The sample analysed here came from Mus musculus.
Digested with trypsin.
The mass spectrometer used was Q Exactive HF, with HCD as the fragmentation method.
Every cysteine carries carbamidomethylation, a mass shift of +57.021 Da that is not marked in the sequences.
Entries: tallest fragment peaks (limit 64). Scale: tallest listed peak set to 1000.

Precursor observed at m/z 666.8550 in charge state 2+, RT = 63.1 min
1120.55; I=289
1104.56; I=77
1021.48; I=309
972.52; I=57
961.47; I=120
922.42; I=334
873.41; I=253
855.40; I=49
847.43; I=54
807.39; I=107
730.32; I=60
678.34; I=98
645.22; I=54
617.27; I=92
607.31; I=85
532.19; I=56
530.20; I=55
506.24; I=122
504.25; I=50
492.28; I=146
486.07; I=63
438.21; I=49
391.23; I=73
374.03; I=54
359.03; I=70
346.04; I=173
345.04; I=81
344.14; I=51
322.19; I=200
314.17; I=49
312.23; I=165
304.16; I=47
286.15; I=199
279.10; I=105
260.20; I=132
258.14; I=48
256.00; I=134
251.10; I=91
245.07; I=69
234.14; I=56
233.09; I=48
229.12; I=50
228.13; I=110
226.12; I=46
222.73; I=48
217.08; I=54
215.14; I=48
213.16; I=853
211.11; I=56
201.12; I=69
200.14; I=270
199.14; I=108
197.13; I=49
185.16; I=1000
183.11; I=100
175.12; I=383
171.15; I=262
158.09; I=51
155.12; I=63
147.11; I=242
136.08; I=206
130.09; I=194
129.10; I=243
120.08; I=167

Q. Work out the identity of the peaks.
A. 147.11 [y1 +K] | 260.20 [y2 +L] | 391.23 [y3 +M] | 492.28 [y4 +T] | 607.31 [y5 +D] | 678.34 [y6 +A] | 807.39 [y7 +E] | 922.42 [y8 +D] | 1021.48 [y9 +V] | 1120.55 [y10 +V] | 213.16 [b2 +IV] | 312.23 [b3 +V] | 129.10 [y1-H2O] | 130.09 [y1-NH3] | 185.16 [a2] | 171.15 [int(VV-CO)] | 199.14 [int(VV)] | 217.08 [int(DT)] | 233.09 [int(TM)] | 245.07 [int(DE)] | 314.17 [int(VVD)] | 344.14 [int(VDE)]

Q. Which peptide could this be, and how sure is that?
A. IVVVDEADTMLK, probability 0.99

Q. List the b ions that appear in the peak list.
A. b2 and b3.

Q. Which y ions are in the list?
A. y1, y2, y3, y4, y5, y6, y7, y8, y9 and y10.